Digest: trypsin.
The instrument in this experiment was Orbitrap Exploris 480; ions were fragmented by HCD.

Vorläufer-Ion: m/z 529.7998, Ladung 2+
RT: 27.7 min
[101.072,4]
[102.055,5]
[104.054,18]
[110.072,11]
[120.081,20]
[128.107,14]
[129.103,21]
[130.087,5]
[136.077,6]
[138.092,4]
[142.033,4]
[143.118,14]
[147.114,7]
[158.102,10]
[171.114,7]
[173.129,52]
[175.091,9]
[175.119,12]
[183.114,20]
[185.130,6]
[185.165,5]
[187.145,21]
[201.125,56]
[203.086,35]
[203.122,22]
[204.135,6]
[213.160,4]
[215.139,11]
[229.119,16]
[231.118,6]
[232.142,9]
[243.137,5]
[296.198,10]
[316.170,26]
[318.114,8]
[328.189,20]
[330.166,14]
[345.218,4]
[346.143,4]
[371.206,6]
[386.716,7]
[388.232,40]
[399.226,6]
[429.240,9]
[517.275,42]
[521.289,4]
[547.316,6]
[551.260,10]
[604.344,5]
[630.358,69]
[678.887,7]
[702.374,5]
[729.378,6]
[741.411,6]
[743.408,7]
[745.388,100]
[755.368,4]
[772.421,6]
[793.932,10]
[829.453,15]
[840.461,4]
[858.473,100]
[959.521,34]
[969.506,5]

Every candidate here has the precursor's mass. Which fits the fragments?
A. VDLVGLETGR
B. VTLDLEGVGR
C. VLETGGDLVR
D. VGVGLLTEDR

Pick B, VTLDLEGVGR.

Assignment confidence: secure
Fragment ions: 858.473: y8, 745.388: y7, 630.358: y6, 201.125: b2, 173.129: a2, 517.275: y5, 388.232: y4, 959.521: y9, 187.145: internal TL-CO, 183.114: b2-H2O, 229.119: internal LD, 330.166: internal TLD, 175.119: y1, 215.139: internal TL, 296.198: b3-H2O, 429.240: b4, 232.142: y2, 399.226: internal LEGV, 371.206: y4-NH3, 243.137: internal LE, 102.055: imm. E, 840.461: y8-H2O, 521.289: precursor-NH3++